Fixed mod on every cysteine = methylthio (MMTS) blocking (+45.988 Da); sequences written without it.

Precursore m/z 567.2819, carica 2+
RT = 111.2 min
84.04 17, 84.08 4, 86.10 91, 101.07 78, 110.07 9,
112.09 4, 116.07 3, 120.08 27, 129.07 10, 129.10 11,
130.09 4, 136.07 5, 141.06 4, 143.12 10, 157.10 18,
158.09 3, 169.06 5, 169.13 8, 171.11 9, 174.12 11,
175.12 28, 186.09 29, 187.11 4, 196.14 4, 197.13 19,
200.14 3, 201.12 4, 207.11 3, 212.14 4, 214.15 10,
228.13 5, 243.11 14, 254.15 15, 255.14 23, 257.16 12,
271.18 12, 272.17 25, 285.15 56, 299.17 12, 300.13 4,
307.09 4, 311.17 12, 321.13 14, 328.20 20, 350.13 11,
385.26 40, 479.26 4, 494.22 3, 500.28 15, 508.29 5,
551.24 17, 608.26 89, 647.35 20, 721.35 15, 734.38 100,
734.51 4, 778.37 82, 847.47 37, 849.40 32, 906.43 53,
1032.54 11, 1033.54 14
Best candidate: GGIGAGLGGGLCR (0.99)
Chemical formula: C45H80N16O14S2
Theoretical neutral mass: 1132.5481 Da
Observed mass: 1132.549 Da
Order not shown by the fragments: G1-I3, G10-C12
Fragment assignments: 86.10 [imm. L/I], 101.07 [int. GA-CO], 112.09 [imm. R-NH3], 129.07 [int. GA], 143.12 [int. GI-CO], 158.09 [y1-NH3], 171.11 [int. GI], 175.12 [y1], 186.09 [int. GAG], 200.14 [a3], 228.13 [b3], 257.16 [a4], 285.15 [b4], 299.17 [int. GIGA], 307.09 [y2-NH3], 494.22 [y4], 508.29 [b7-H2O], 551.24 [y5], 608.26 [y6], 721.35 [y7], 778.37 [y8], 849.40 [y9], 906.43 [y10]

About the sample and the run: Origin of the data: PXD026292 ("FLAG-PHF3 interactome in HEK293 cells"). This sample is of Homo sapiens origin. The study identifies PHF3 as a reader of the phosphorylated RNA polymerase II C-terminal domain and a regulator of transcription and mRNA stability. This dataset maps the PHF3 interactome: FLAG-tagged PHF3 was transiently expressed in HEK293T cells and immunoprecipitated with anti-FLAG beads, with empty-vector immunoprecipitations as controls, across several independent experiments. Protease: trypsin. Note that the data were acquired on Q Exactive with HCD fragmentation.